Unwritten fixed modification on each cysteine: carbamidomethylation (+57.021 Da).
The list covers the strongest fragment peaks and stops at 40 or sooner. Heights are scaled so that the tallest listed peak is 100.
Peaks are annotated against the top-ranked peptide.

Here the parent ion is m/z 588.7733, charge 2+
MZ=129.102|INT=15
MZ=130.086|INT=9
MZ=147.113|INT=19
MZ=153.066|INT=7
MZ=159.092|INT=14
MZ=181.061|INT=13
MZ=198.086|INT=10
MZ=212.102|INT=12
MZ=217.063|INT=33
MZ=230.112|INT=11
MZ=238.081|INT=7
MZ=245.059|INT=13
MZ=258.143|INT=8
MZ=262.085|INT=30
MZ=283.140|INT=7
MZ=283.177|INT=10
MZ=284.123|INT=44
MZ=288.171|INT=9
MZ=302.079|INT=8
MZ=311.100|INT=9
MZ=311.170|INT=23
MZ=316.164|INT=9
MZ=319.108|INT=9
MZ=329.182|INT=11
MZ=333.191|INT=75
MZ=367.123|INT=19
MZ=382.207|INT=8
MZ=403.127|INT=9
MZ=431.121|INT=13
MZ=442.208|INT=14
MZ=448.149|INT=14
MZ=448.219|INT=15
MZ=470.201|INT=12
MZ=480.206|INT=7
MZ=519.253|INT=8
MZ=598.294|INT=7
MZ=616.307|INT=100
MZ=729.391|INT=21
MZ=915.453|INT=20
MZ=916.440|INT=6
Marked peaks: 129.10 -> y1-H2O, 130.09 -> y1-NH3, 147.11 -> y1, 159.09 -> imm W, 198.09 -> b2-CH4SO, 245.06 -> b2-NH3, 262.09 -> b2, 284.12 -> int. PAD, 302.08 -> b3-NH3, 316.16 -> y2-NH3, 319.11 -> b3, 333.19 -> y2, 431.12 -> b4-NH3, 448.15 -> b4, 448.22 -> y3, 470.20 -> int. PADW, 519.25 -> y4, 598.29 -> y5-H2O, 616.31 -> y5, 729.39 -> y6, 915.45 -> y8
Candidate peptides:
1. M(+15.99)NGELPADWK (confidence 99%)
Monoisotopic mass: 1175.5281 Da
Observed mass: 1175.532 Da

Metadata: Enzyme: trypsin. Acquired on Q Exactive with HCD.